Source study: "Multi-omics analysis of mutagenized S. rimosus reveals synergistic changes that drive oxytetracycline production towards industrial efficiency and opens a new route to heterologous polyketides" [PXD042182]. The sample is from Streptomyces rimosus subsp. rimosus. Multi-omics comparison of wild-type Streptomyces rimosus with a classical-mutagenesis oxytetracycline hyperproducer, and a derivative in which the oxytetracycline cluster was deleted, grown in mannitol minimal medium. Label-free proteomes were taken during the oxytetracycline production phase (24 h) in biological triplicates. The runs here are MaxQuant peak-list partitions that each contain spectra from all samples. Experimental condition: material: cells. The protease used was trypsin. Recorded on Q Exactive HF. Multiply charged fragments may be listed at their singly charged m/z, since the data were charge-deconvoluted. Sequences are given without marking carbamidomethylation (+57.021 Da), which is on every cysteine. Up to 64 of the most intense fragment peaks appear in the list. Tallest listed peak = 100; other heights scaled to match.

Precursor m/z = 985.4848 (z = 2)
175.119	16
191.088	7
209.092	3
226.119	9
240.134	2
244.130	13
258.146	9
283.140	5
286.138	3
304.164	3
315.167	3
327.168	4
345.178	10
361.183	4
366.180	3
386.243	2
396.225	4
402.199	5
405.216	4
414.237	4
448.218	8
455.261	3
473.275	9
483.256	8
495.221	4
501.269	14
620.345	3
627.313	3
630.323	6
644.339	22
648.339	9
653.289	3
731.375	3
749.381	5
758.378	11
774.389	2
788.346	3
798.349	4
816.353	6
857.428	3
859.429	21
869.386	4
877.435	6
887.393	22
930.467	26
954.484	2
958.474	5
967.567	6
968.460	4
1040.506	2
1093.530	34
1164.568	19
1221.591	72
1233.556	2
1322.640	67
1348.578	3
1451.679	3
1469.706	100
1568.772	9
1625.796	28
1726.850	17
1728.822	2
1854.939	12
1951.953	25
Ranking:
  DKTGVFTGAYATNPVSGER, probability 99%
Modifications: none
Calculated monoisotopic mass: 1968.9541 Da
Matched intensity: 80%
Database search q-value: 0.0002
Species: Streptomyces rimosus
Precursor neutral mass: 1968.955 Da
Peak labels:
  1469.706 y14
  1221.591 y12
  1322.640 y13
  1093.530 y10
  1625.796 y16
  930.467 y9
  644.339 y6
  859.429 y8
  1164.568 y11
  1726.850 y17
  175.119 y1
  501.269 b5
  244.130 b2
  1854.939 y18
  758.378 y7
  345.178 b3
  226.119 b2-H2O
  473.275 a5
  648.339 b6
  1568.772 y15
  258.146 internal TGV
  448.218 y4
  483.256 b5-H2O
  630.323 b6-H2O
  402.199 b4
  749.381 b7
  327.168 b3-H2O
  405.216 internal TGVF
  361.183 y3
  731.375 b7-H2O
  627.313 y6-NH3
  620.345 a6
  304.164 y2
  240.134 internal TGV-H2O
  1040.506 b10
  386.243 internal KTGV